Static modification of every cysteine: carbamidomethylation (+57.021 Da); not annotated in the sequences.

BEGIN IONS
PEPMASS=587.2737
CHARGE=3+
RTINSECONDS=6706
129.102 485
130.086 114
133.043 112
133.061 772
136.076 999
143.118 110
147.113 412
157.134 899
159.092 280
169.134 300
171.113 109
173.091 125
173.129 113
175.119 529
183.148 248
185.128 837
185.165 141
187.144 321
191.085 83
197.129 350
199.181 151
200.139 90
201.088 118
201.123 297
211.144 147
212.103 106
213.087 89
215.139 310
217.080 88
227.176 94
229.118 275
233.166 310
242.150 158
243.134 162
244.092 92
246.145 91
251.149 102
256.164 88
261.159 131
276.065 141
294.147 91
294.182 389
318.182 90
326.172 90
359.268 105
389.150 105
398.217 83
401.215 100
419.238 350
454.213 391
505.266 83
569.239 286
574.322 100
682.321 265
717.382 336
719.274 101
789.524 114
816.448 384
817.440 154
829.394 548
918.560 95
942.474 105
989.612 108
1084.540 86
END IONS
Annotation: [(147.113, "y(1)"), (294.182, "y(2)"), (454.213, "y(3)"), (569.239, "y(4)"), (682.321, "y(5)"), (829.394, "y(6)"), (942.474, "y(7)"), (719.274, "b(7)"), (129.102, "y(1)-H2O"), (130.086, "y(1)-NH3"), (133.043, "imm. C(cam)")]
Suggested sequence: GGCDSELVIFLDCFK
Confidence: 99%
Close rivals: none
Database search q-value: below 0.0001
Residues the ladder does not order: G1-L7

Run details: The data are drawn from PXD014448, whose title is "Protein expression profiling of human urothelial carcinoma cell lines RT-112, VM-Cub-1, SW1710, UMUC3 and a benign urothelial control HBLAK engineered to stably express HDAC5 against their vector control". Organism(s): Homo sapiens. Sample details: strain: RT-112; material: cultured cells; genotype: empty vector control; health: urothelial carcinoma; medium: DMEM GlutaMAX with 10% fetal calf serum. Protease used: trypsin. Spectra from Q Exactive, fragmentation method HCD.